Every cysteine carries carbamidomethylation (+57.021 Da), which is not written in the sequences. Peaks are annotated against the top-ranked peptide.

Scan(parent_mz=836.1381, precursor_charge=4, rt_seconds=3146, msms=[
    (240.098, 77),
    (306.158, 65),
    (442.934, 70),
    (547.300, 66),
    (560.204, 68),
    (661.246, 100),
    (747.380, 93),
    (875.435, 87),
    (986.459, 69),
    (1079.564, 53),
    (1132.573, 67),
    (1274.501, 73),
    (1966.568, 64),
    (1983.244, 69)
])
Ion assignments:
661.25  b6
747.38  y6
875.44  y7
986.46  y8-NH3
560.20  b5
547.30  y4
306.16  y2
Assignment: SPDEMTPEEQEVAAQQQALQQQQAELQMR
Probability: 0.60
Precursor neutral mass: 3340.523 Da

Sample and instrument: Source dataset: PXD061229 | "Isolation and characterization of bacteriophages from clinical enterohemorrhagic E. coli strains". Recorded for this sample: organism: Escherichia phage; strain: phi296; material: CsCl-purified phage particles; shiga toxin gene: absent. Proteins were cut into peptides with trypsin. Instrument: Orbitrap Fusion Lumos, HCD.